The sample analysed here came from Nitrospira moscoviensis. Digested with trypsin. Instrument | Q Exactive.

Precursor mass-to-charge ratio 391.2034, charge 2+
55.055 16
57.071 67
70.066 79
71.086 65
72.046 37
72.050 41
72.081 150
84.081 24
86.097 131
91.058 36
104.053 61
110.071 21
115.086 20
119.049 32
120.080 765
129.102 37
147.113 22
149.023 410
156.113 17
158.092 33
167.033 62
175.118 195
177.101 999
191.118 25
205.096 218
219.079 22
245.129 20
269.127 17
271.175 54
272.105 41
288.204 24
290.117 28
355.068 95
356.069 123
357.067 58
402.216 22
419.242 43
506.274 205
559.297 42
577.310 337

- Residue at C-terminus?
  The residue is arginine (R).

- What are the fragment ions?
  175.118 -> y1 +R; 288.204 -> y2 +L; 419.242 -> y3 +M; 506.274 -> y4 +S; 577.310 -> y5 +A; 205.096 -> b2 +GF; 158.092 -> y1-NH3; 271.175 -> y2-NH3; 402.216 -> y3-NH3; 245.129 -> y4-NH3++; 559.297 -> y5-H2O; 177.101 -> a2; 219.079 -> int SM; 272.105 -> int ASM-H2O; 290.117 -> int ASM; 86.097 -> immonium L/I; 104.053 -> immonium M; 120.080 -> immonium F

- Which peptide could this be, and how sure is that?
  GFASMLR
P(correct): 0.99
Runners-up: none close

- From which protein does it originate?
  Glutathionylspermidine synthase pre-ATP-grasp-like domain-containing protein (NITMOv2_4077, A0A0K2GHR0), residues 183 to 189.

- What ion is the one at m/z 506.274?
  At m/z 506.274 the ion is y4, which denotes the last 4 residues (SMLR), charge 1+.